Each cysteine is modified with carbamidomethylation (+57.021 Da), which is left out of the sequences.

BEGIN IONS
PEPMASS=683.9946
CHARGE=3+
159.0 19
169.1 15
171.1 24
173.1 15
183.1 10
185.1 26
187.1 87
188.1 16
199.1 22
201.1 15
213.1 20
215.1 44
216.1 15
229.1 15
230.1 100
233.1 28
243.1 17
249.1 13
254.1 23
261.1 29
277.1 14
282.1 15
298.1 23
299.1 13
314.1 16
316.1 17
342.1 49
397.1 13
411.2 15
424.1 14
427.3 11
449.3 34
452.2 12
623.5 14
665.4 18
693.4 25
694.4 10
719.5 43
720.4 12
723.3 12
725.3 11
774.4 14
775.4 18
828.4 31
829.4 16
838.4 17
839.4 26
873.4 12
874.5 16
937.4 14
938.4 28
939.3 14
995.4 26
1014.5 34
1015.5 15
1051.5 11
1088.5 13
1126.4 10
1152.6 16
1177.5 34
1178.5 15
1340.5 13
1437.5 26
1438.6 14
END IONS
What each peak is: 449.3 [y(3)]; 665.4 [y(5)]; 828.4 [y(6)]; 1014.5 [y(7)]; 1177.5 [y(8)]; 1340.5 [y(9)]; 1437.5 [y(10)]; 719.5 [y(10)++]; 187.1 [b(2)]; 873.4 [b(8)]; 693.4 [b(11)++]; 169.1 [b(2)-H2O]; 282.1 [b(3)-H2O]; 397.1 [b(4)-H2O]; 159.0 [immonium W]; 829.4 [y(6) isotope]; 1015.5 [y(7) isotope]; 1178.5 [y(8) isotope]; 1438.6 [y(10) isotope]
First choice: EGIDPTPYYWYTDQR[+10.0083]K[+8.0142] [near certain, 99%]
Molecular formula: C82[13C]12H130N16[15N]6O29
Monoisotopic mass: 2048.9599 Da
Taxon: Homo sapiens
Residues the ladder does not order: E1-G2, I3-T6, T12-D13, Q14-K16

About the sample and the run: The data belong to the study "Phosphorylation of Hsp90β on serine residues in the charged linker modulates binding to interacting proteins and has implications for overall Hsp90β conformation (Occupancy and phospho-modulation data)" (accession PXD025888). Organism of origin: Homo sapiens. Which instrument? Orbitrap Fusion. Fragment masses are of low resolution, good to about 0.5 m/z.